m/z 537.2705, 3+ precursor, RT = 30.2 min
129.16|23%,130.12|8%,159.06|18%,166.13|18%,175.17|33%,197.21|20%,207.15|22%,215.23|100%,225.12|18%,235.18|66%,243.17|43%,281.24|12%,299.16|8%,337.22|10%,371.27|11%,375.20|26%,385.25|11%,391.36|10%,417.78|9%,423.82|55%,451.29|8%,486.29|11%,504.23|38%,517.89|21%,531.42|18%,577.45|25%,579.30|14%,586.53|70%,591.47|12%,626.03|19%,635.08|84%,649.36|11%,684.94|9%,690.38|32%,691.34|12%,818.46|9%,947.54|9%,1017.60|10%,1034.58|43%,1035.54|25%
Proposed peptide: ELVPHSEKWEAER (0.99)
Theoretical neutral mass: 1608.7896 Da
Mass error: +0.0 ppm
Intensity explained: 72%
Bonds covered: 10 of 12
Protein: Acyl-[acyl-carrier-protein] dehydrogenase MbtN (MSMEI_5062, I7GDP0)
Residues: 24-36
Precursor neutral mass: 1608.790 Da
Ion assignments: 175.17 (y1), 375.20 (y3), 504.23 (y4), 690.38 (y5), 818.46 (y6), 947.54 (y7), 1034.58 (y8), 517.89 (y8^2+), 586.53 (y9^2+), 391.36 (y9^3+), 635.08 (y10^2+), 423.82 (y10^3+), 243.17 (b2), 486.29 (y4-H2O), 577.45 (y9-H2O^2+), 626.03 (y10-H2O^2+), 225.12 (b2-H2O), 215.23 (a2), 531.42 (prec-H2O^3+), 159.06 (imm. W), 691.34 (y5 13C), 1035.54 (y8 13C)

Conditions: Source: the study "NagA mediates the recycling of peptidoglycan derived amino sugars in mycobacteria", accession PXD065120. Origin (species): Mycolicibacterium smegmatis. The sample: material: whole cells; medium: Middlebrook 7H9; time: mid-exponential phase (OD600 0.8); genotype: wild type. The enzyme used for digestion was trypsin. Acquisition instrument: Orbitrap Fusion. Low-resolution MS/MS; allow 0.5 m/z on fragment masses.